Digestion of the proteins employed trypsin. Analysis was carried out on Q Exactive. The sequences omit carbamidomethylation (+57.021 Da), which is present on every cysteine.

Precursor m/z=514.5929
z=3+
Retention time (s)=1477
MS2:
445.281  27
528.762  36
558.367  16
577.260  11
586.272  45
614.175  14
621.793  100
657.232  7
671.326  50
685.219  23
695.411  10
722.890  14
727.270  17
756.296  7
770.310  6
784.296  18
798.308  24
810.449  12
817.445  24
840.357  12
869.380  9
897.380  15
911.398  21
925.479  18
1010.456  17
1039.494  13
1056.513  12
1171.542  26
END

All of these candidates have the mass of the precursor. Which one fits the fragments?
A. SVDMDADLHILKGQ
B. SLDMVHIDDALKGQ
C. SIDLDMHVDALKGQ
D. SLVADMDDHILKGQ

Candidate D, SLVADMDDHILKGQ. Number of matched b and y ions: 3 for A, 2 for B, 2 for C and 11 for D.

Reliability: confident, 99%
Marked peaks:
445.281	y4
558.367	y5 +I
695.411	y6 +H
810.449	y7 +D
925.479	y8 +D
1056.513	y9 +M
528.762	y9(2+)
1171.542	y10 +D
586.272	y10(2+)
621.793	y11(2+) +A
671.326	y12(2+) +V
1039.494	y9-NH3
577.260	y10-H2O(2+)